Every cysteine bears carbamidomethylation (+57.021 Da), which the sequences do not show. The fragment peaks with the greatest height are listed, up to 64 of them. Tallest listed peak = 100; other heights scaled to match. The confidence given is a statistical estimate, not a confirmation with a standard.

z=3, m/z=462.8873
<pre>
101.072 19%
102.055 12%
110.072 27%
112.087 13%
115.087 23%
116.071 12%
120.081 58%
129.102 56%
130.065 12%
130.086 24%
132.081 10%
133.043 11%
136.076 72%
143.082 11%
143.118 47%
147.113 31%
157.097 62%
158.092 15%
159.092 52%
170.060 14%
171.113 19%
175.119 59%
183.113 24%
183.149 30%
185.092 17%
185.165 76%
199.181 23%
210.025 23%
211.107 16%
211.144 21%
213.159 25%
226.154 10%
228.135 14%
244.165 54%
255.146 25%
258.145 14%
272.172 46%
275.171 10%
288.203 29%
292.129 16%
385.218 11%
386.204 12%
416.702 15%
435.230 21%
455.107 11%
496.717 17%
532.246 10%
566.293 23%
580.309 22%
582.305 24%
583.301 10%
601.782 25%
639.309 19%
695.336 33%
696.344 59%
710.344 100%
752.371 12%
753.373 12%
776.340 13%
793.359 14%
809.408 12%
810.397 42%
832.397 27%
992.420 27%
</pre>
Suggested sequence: SPPLCHDYELR
Est. probability: 99%
Also possible: -
Formula: C60H91N17O19S
Monoisotopic mass: 1385.6398 Da
Error: +0.2 ppm
Matched intensity: 28%
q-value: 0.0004
Protein match: Mucin-5B (MUC5B, Q9HC84)
Species: Homo sapiens
Fragment annotation:
* 175.119 = y1+
* 288.203 = y2+
* 580.309 = y4+
* 695.336 = y5+
* 832.397 = y6+
* 416.702 = y6++
* 992.420 = y7+
* 496.717 = y7++
* 601.782 = y9++
* 185.092 = b2+
* 158.092 = y1-NH3+
* 157.097 = a2+
* 102.055 = immonium E
* 110.072 = immonium H
* 112.087 = immonium R-NH3
* 133.043 = immonium C(cam)
* 136.076 = immonium Y

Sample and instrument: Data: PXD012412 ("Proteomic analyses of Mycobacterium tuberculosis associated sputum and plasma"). The study covers Mycobacterium tuberculosis and Homo sapiens. Recorded for this sample: extract: FASP tryptic digest. Proteolytic enzyme: trypsin. Instrument: Q Exactive (fragmentation by HCD).